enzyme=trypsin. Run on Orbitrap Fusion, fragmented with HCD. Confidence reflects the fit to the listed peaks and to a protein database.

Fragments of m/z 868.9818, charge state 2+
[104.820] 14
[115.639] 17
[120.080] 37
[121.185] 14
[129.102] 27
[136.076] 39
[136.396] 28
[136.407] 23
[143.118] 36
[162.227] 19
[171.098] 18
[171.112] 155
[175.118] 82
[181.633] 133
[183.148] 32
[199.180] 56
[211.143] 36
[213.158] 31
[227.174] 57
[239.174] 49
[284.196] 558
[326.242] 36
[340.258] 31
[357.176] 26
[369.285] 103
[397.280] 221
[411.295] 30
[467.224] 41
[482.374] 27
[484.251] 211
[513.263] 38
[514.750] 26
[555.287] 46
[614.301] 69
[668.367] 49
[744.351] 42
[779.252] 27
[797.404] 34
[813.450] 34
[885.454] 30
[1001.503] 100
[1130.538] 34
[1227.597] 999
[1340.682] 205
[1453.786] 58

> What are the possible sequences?
AVLILPEGFELAPPDR (prob. 0.99)

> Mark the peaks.
m/z 120.08: F immonium
m/z 143.12: a2
m/z 171.11: b2
m/z 175.12: y1
m/z 183.15: int(LP-CO)
m/z 199.18: int(LI-CO)
m/z 211.14: int(LP)
m/z 213.16: int(VL)
m/z 227.17: int(LI)
m/z 284.20: b3
m/z 326.24: int(VLI)
m/z 340.26: int(LIL)
m/z 369.29: a4
m/z 397.28: b4
m/z 467.22: y4-NH3
m/z 484.25: y4
m/z 555.29: y5
m/z 614.30: y11++
m/z 668.37: y6
m/z 797.40: y7
m/z 1001.50: y9
m/z 1130.54: y10
m/z 1227.60: y11
m/z 1340.68: y12

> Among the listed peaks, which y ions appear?
y1, y4, y5, y6, y7, y9, y10, y11 and y12.

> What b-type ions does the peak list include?
b2, b3 and b4.